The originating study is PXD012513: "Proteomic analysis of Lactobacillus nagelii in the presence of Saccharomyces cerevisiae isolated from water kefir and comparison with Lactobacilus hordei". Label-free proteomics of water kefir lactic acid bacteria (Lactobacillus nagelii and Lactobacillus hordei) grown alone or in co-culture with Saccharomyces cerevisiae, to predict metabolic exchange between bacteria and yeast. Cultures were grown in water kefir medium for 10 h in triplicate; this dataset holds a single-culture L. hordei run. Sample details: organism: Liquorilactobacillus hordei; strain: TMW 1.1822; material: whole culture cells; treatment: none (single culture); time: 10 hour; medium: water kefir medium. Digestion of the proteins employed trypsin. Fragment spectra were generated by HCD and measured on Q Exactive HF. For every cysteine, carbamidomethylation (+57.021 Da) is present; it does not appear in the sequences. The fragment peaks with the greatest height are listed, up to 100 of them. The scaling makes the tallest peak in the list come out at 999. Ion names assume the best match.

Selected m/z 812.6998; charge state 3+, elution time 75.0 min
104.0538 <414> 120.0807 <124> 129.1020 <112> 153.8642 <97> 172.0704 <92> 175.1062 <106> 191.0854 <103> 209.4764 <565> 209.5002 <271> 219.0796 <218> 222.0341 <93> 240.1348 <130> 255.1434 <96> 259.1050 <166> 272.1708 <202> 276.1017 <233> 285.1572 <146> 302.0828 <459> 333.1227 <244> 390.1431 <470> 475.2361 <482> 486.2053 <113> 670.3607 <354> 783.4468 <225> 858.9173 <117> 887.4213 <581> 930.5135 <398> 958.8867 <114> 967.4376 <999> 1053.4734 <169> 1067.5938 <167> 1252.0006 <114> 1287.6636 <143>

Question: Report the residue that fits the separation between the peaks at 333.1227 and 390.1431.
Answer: The spacing comes out at 57.0204. That corresponds to glycine (G), residue mass 57.0215.

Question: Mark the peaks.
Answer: 104.0538 (immonium M), 120.0807 (immonium F), 172.0704 (internal NG), 191.0854 (a2), 219.0796 (b2), 255.1434 (y2-NH3), 259.1050 (internal SNG), 272.1708 (y2), 285.1572 (internal NGI), 333.1227 (b3), 390.1431 (b4), 486.2053 (b5-NH3), 670.3607 (y6), 783.4468 (y7), 858.9173 (y15(2+)), 887.4213 (y16(2+)), 930.5135 (y8), 967.4376 (y17(2+)), 1067.5938 (y9), 1287.6636 (y11)

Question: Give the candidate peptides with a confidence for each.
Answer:
* MSNGICGANEDGYHFINVNAPR: 0.99